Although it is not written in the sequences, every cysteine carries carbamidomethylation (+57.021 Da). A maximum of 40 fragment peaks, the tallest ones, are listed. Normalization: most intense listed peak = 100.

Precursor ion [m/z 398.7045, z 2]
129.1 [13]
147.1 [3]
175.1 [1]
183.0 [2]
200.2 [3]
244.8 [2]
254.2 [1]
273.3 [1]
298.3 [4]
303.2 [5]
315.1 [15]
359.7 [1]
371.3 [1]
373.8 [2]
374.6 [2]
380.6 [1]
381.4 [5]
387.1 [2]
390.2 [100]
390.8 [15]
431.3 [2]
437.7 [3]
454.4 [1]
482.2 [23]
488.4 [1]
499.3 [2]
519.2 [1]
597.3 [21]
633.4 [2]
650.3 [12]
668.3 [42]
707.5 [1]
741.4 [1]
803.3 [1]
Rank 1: KAN[Deamidated]GFMK, probability 99%
Modified residues: deamidation on N3; Formula: C35H57N9O10S; Matched intensity: 47%; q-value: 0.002; Precursor neutral mass: 795.394 Da; Residues whose order the peaks leave open: G4-M6
Peak identities: {"129.1": "y1-H2O", "147.1": "y1", "200.2": "b2", "298.3": "b3-NH3", "315.1": "b3", "482.2": "y4", "597.3": "y5", "633.4": "b6-NH3", "650.3": "b6", "668.3": "y6"}

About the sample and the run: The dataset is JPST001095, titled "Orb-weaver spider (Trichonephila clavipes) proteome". The sample material stems from Trichonephila clavipes. Sample conditions: material: dragline silk. Digestion: trypsin. The measurements were made on LTQ Orbitrap. Fragment m/z values are accurate only to about 0.5.